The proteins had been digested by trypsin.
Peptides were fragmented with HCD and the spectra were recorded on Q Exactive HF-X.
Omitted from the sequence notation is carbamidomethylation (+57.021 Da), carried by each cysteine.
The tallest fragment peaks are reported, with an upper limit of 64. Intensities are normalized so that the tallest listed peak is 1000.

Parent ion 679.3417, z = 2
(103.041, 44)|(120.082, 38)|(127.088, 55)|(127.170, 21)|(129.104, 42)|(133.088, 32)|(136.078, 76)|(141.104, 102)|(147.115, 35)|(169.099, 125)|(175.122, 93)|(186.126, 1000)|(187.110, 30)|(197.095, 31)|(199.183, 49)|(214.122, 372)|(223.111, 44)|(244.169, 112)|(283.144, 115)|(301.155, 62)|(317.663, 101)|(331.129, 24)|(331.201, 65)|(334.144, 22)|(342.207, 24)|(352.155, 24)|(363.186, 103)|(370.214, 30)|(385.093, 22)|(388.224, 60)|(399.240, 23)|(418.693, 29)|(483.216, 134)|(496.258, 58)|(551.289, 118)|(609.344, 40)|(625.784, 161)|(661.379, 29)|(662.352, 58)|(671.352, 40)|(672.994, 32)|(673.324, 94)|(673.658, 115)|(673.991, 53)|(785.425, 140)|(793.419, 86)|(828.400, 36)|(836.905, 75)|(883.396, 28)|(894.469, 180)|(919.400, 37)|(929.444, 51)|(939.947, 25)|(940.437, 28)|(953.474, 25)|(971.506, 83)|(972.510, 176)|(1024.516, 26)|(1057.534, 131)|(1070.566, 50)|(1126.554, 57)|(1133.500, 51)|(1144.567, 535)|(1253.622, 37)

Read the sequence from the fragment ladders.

The precursor has m/z 679.3417 and charge 2+, which gives a neutral mass of 1356.669 Da.

The y-ion series, read from the C-terminus, with a start of 19.018 (water plus a proton):
y1 147.115: +128.097 = K
y2 244.169: +97.054 = P
y3 331.201: +87.032 = S
y4 388.224: +57.023 = G
y5 551.289: +163.065 = Y
y7 793.419: +242.130 = possibly E + L/I, or K + N (order not shown)
y8 894.469: +101.050 = T
y9 1057.534: +163.065 = Y
y10 1144.567: +87.033 = S
Last y ion to whole peptide (MH+): 213.11 = possibly G + R, or N + V (order not shown)

b series, N-terminal end first, starting from the mass of a proton (1.007):
b2 214.122: +213.115 = possibly G + R, or N + V (order not shown)
b3 301.155: +87.033 = S

So far the sequence reads [213.115 Da]SYT[242.130 Da]YGSPK, with masses in place of the unread parts.

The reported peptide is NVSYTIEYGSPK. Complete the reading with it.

Gap 213.115 -> NV (213.111)
Gap 242.130 -> IE (242.127)
Peptide mass: 1356.656 Da (calculated).

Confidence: high, 99%
Annotation:
- 147.115: y1
- 244.169: y2
- 331.201: y3
- 388.224: y4
- 551.289: y5
- 793.419: y7
- 894.469: y8
- 1057.534: y9
- 1144.567: y10
- 214.122: b2
- 301.155: b3
- 129.104: y1-H2O
- 370.214: y4-H2O
- 1126.554: y10-H2O
- 197.095: b2-NH3
- 283.144: b3-H2O
- 186.126: a2
- 169.099: int(VS-H2O)
- 187.110: int(VS)
- 334.144: int(SYT-H2O)
- 352.155: int(SYT)
- 136.078: immonium Y
Apparently also in the isolation window: RIEGITDLGDESDRDGMR (3+, m/z 679.00): y1 175.122, y3 363.186, b3 399.240, b7 785.425, b10 1070.566